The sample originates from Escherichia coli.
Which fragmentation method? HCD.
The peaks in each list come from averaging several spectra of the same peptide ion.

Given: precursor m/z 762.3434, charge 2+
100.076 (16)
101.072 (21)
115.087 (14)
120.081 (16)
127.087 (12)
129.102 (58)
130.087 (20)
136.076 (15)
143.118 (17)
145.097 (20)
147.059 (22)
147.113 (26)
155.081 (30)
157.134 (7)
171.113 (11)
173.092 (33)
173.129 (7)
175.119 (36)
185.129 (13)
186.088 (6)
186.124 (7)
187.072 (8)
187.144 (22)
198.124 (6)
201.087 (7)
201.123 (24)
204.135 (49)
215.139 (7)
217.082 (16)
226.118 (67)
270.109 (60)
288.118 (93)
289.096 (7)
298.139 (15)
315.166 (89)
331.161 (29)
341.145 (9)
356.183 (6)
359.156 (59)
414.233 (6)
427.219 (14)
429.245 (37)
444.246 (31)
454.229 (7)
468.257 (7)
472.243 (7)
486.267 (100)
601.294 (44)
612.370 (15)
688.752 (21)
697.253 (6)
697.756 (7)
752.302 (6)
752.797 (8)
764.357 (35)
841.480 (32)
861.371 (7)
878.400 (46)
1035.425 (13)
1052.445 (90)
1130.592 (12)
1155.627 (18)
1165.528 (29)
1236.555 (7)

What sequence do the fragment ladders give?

The precursor m/z of 762.3434 at charge 2+ translates to a neutral mass of 1522.672 Da.

y-ion ladder, read starting at the C-terminus, from H2O plus a proton (19.018):
y1 147.113: +128.095 = K
y2 204.135: +57.022 = G
y4 429.245: +225.110 = maybe P + Q; order not shown
y5 486.267: +57.022 = G
y6 601.294: +115.027 = D
y7 764.357: +163.063 = Y
y8 878.400: +114.043 = N
y 1052.445: +174.045 = maybe A + C, or S + S; order not shown
y 1165.528: +113.083 = L/I
Last y ion to MH+: 358.15 = an open gap

b series, N-terminal end first, starting from the mass of a proton (1.007):
b2 173.092: +172.085 = maybe A + T; order not shown
b3 288.118: +115.026 = D
b4 359.156: +71.038 = A
b5 472.243: +113.087 = L/I

Partial sequence: {172.085}DAL{174.045}NYDG{225.110}GK. Any L could be I.

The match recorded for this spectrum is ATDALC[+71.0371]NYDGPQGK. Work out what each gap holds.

172.085 Da is AT, whose residues add up to 172.085.
174.045 Da is C[+71.0371], whose residues add up to 174.046.
225.110 Da is PQ, whose residues add up to 225.111.
Its calculated mass is 1522.672 Da, and the precursor gives 1522.672.

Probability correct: 0.99
Matched peaks:
  101.07 Imm-Q
  129.10 y1-18
  130.09 y1-17
  136.08 Imm-Y
  145.10 a2
  147.11 y1
  155.08 b2-18
  157.13 int(AL-28)
  173.09 b2
  185.13 int(AL)
  186.09 int(QG)
  186.12 y2-18
  187.07 int(DA)
  198.12 int(PQ-28)
  204.14 y2
  217.08 int(TD)
  226.12 int(PQ)
  270.11 b3-18
  288.12 b3
  289.10 int(C[+71.0371]N)
  315.17 y3-17
  331.16 a4
  341.15 b4-18
  359.16 b4
  429.25 y4
  444.25 a5
  454.23 b5-18
  472.24 b5
  486.27 y5
  601.29 y6
  764.36 y7
  861.37 y8-17
  878.40 y8
  1035.43 y9-17
  1052.45 y9
  1165.53 y10